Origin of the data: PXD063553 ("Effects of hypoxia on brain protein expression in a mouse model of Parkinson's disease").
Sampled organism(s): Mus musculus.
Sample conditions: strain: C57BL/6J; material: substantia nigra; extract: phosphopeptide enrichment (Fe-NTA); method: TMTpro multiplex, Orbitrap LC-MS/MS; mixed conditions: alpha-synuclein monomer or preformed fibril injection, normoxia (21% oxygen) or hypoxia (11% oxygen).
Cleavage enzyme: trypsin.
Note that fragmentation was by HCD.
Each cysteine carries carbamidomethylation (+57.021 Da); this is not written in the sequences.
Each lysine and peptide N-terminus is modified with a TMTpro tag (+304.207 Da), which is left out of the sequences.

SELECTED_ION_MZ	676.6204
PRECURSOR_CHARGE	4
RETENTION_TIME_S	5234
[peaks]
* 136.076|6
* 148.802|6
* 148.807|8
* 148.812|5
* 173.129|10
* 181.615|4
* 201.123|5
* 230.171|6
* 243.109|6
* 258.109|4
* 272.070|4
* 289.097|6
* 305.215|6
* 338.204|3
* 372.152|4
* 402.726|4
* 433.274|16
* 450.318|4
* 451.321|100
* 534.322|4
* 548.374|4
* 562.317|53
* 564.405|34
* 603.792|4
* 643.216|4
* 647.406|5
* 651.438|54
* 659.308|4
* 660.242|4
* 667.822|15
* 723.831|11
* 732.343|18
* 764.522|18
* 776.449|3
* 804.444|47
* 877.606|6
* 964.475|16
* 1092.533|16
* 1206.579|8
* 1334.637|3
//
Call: QEIECQNQEYSLLLSIK (firm)
PTMs: only the fixed ones; Elemental formula: C106[13C]14H197N25[15N]4O38S; Mass error: +2.9 ppm; Share of listed intensity explained: 80%; Backbone bonds with an ion: 12 of 16; Protein: Keratin, type I cytoskeletal 9 (KRT9, P35527)
Labelled peaks:
ion	m/z
immonium Y	136.076
internal-SL-28	173.129
internal-SL	201.123
internal-QN	243.109
internal-QE	258.109
internal-CQ	289.097
tag ion	305.215
internal-NQE	372.152
b_1	433.274
y_1	451.321
a_2	534.322
b_2	562.317
y_2	564.405
a_3	647.406
y_3	651.438
y_4	764.522
a_4	776.449
b_4	804.444
y_5	877.606
b_5	964.475
b_6	1092.533
b_7	1206.579
b_8	1334.637